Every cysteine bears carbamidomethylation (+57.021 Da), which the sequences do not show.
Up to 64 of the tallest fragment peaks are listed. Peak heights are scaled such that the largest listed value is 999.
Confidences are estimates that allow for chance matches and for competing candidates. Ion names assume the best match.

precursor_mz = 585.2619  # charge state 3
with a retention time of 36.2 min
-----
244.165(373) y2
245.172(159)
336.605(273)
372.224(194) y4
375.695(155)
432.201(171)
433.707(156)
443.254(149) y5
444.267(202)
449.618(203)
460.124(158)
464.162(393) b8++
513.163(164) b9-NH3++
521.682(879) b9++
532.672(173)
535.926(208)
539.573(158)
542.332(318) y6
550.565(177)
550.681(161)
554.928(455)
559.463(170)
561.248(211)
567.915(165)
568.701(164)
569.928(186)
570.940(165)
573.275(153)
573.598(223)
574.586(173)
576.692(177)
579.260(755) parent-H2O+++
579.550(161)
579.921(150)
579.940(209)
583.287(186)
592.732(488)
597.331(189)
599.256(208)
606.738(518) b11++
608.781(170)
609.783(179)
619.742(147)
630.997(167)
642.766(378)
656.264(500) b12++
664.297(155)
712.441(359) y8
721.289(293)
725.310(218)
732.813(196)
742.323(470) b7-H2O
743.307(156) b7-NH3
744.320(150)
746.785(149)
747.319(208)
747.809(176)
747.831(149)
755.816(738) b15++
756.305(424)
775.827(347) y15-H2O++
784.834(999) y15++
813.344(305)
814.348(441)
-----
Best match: GKDECGIEDGIVAGAPK and a calcium ion in place of two protons (+37.947 Da), position not fixed by the fragments, possible, 40%; or none of these, possible, 60%

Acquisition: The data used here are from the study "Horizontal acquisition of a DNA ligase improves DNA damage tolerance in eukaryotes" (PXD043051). The sample originates from Adineta vaga. Sample details: material: whole animal soluble protein extract. The proteins were cleaved with trypsin. The mass spectrometer was timsTOF Pro.